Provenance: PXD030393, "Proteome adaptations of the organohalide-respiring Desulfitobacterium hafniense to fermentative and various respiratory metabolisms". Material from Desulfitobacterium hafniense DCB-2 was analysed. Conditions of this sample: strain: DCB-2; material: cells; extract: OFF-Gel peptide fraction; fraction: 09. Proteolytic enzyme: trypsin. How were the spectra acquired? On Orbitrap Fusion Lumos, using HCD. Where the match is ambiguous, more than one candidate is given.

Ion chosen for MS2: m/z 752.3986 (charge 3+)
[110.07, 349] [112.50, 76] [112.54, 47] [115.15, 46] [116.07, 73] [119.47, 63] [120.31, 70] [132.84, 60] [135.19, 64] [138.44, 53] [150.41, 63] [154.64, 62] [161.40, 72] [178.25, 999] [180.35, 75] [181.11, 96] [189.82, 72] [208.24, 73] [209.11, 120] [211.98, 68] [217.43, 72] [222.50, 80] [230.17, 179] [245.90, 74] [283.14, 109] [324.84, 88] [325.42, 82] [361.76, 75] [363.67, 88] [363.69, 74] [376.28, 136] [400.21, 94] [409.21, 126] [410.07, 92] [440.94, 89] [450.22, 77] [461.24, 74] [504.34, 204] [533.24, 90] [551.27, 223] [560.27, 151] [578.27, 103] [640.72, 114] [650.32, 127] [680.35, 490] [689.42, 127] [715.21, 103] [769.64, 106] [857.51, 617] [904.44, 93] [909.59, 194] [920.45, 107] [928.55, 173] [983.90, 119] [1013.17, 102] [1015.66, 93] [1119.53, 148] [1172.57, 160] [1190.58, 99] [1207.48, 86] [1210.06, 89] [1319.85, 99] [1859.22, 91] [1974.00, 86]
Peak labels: {"857.51": "y6", "680.35": "b4", "110.07": "imm H", "551.27": "b8-H2O++", "504.34": "y2", "230.17": "tag ion", "928.55": "y7", "1172.57": "b9-H2O", "560.27": "b8++", "1119.53": "b8", "376.28": "y1", "689.42": "y4", "409.21": "b5++", "283.14": "internal-PAN", "1190.58": "b9", "400.21": "b5-H2O++", "904.44": "b6"}
Best candidate: [TMT6plex]-TAYDHSQSAHAPANAQK[TMT6plex] (0.99)
Formula: C91[13C]8H153N27[15N]2O31 | Calculated mass: 2254.1496 Da | Intensity explained: 41% | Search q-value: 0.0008 | From protein: Tail fiber protein (Dhaf_4815, B8FZ58) | Observed mass: 2254.174 Da | Residues whose order the peaks leave open: T1-D4, Q7-S8, P12-A13, N14-A15